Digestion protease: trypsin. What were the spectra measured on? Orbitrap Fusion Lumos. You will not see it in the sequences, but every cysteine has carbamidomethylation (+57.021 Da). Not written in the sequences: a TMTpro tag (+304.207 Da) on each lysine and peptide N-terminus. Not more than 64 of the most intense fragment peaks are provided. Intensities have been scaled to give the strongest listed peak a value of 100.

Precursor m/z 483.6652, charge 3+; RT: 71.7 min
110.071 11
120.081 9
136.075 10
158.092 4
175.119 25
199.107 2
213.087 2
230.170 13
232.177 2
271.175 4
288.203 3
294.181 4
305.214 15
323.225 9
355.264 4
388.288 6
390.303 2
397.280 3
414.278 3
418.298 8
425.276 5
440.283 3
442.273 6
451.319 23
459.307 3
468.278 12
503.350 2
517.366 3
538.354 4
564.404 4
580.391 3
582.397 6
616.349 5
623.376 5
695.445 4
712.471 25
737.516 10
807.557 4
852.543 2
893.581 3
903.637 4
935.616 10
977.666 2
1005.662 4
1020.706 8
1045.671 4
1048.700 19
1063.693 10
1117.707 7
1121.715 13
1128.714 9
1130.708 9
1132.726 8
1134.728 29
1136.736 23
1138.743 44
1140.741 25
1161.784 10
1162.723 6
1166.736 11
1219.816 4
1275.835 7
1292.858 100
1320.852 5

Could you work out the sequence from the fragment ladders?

Taking the precursor at m/z 483.6652 with its charge of 3+, we get a neutral mass of 1447.974 Da.

Beginning at water plus a proton (19.018), read the y ions from the C-terminus:
y1 175.119: +156.101 = R
y2 288.203: +113.084 = L/I
y? 712.471: +424.268 = residues left unassigned
From the last y ion to the intact peptide (MH+): 736.51 = K(+304.21) with the terminal +304.21

The b series goes from the N-terminus, and its starting value is a proton (1.007):
b1 737.516: +736.509 = K(+304.21) with the terminal +304.21
b3 935.616: +198.100 = a gap (could be P + T, in either order)
b4 1048.700: +113.084 = L/I
b5 1161.784: +113.084 = L/I
Delta mass, final b ion to full peptide (MH+ minus water): 269.19 = a gap (could be L/I + R, in either order)

These singly charged ions give only part of the sequence: K[198.100]LLLR. Leu and Ile weigh the same, so both are written L.

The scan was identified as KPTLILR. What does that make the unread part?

198.100 = PT (calculated 198.100)
Its calculated mass is 1447.974 Da, and the precursor gives 1447.974.

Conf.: probable, 85%
Other contenders: KPTLLLR [outside chance, 15%]
Marked peaks (first sequence): 175.12 y1, 712.47 y6, 1048.70 b4, 305.21 whole tag, 1161.78 b5, 935.62 b3, 737.52 b1, 1020.71 a4, 158.09 y1-NH3, 695.45 y6-NH3, 271.18 y2-NH3, 459.31 b3-H2O^2, 288.20 y2